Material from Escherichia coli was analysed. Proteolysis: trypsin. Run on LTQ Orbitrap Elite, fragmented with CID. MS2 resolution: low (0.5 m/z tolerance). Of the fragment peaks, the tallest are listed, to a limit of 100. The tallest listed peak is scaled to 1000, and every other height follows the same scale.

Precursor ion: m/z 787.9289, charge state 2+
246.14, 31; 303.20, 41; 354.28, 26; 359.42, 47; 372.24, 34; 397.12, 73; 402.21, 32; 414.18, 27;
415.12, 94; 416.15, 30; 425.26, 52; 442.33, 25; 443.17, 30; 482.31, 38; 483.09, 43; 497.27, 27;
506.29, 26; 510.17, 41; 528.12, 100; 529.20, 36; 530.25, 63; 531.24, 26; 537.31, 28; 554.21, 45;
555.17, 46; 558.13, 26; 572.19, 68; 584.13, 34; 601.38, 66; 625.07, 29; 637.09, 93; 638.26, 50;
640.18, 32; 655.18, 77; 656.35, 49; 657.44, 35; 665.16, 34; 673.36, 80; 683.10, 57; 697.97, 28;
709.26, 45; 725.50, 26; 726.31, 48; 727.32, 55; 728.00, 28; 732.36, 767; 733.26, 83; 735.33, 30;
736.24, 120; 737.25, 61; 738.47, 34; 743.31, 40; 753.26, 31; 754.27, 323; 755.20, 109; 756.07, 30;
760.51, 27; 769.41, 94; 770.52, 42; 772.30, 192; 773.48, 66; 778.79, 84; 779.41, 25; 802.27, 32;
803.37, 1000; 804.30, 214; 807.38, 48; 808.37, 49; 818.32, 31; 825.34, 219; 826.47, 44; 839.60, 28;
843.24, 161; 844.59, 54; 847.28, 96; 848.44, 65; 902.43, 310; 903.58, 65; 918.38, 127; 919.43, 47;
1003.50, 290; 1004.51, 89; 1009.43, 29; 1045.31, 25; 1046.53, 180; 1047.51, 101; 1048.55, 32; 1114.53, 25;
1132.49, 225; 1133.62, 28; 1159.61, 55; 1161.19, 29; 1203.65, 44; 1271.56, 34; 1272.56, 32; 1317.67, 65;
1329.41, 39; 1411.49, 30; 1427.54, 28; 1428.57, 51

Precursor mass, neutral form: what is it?
The neutral mass is 1573.843 Da, from (m/z − 1.00728) × 2.

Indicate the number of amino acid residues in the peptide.
15 residues.

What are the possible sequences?
ASVNAETVAPEFIVK
Confidence: 99%

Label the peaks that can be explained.
y_2 246.14
b_4 372.24
a_5 415.12
b_5 443.17
y_4 506.29
b_6-H2O 554.21
b_6-NH3 555.17
b_6 572.19
b_7-H2O 655.18
b_7 673.36
y_6 732.36
y_6 M+1 733.26
b_8-H2O 754.27
b_8-H2O M+1 755.20
b_8 772.30
b_8 M+1 773.48
precursor-H2O 2+ 778.79
y_7 803.37
y_7 M+1 804.30
b_9-H2O 825.34
b_9-H2O M+1 826.47
b_9 843.24
y_8 902.43
y_8 M+1 903.58
y_9 1003.50
y_9 M+1 1004.51
y_10-H2O 1114.53
y_10 1132.49
y_10 M+1 1133.62
y_11 1203.65
y_12 1317.67
b_14 1428.57